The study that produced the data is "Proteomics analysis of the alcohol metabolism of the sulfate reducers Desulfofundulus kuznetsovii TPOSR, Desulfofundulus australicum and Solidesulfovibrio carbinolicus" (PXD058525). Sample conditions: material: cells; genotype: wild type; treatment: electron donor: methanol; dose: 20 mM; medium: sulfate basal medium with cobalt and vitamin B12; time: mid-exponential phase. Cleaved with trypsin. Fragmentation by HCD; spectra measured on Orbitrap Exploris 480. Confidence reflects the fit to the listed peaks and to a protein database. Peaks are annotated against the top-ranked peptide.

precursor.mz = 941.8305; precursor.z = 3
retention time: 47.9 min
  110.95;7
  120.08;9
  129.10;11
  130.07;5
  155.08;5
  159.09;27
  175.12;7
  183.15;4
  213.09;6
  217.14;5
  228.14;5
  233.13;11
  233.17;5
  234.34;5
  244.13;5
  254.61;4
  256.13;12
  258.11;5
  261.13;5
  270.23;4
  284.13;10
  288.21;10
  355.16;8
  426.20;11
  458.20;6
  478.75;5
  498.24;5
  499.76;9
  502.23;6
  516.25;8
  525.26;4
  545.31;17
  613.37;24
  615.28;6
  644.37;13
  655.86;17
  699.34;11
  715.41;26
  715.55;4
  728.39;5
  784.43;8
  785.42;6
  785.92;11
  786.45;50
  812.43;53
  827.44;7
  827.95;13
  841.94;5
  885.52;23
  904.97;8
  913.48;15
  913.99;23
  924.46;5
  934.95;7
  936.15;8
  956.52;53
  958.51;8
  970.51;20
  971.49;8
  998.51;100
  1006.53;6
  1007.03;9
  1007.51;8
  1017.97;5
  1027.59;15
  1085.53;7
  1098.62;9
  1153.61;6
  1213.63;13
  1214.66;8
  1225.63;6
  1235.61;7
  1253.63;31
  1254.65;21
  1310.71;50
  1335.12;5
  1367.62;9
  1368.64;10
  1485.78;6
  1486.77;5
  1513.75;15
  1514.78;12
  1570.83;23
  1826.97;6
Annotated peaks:
* 175.12 = y1 +R
* 545.31 = y5
* 644.37 = y6 +V
* 715.41 = y7 +A
* 786.45 = y8 +A
* 885.52 = y9 +V
* 1027.59 = y11 +AA
* 1098.62 = y12 +A
* 1310.71 = y14 +PD
* 655.86 = y14++
* 1570.83 = y16 +PY
* 785.92 = y16++
* 913.48 = y19++ +PGT
* 1006.53 = y20++ +W
* 458.20 = b4
* 699.34 = b7 +GLA
* 812.43 = b8 +L
* 998.51 = b9 +W
* 499.76 = b9++
* 1253.63 = b12 +PGT
* 1513.75 = b14 +PY
* 728.39 = y15-H2O++
* 827.44 = y17-H2O++
* 904.97 = y19-NH3++
* 1235.61 = b12-H2O
* 784.43 = a8
* 970.51 = a9
* 1225.63 = a12
* 936.15 = precursor-NH3+++
* 155.08 = int(PG)
* 213.09 = int(PD)
* 233.13 = int(PY-CO)
* 256.13 = int(PGT)
* 258.11 = int(DAA)
* 261.13 = int(PY)
* 284.13 = int(PDA)
* 355.16 = int(PDAA)
* 426.20 = int(PDAAA)
* 516.25 = int(PGTPY)
* 615.28 = int(PYPDAA)
* 159.09 = imm W
* 827.95 = y17-H2O++ 13C
* 913.99 = y19++ 13C
* 1007.03 = y20++ 13C
Best candidate: REGDGLALWPGTPYPDAAAVAAVAEAVR - 99%
Theoretical neutral mass: 2822.4351 Da
Mass error: +12.2 ppm
Share of listed intensity explained: 68%
Backbone bonds with an ion: 14 of 27
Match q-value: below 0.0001
Protein match: HIT family protein (C3Y92_00745, A0A4P6HHL8)
Residues: 108-135
Measured neutral mass: 2822.470 Da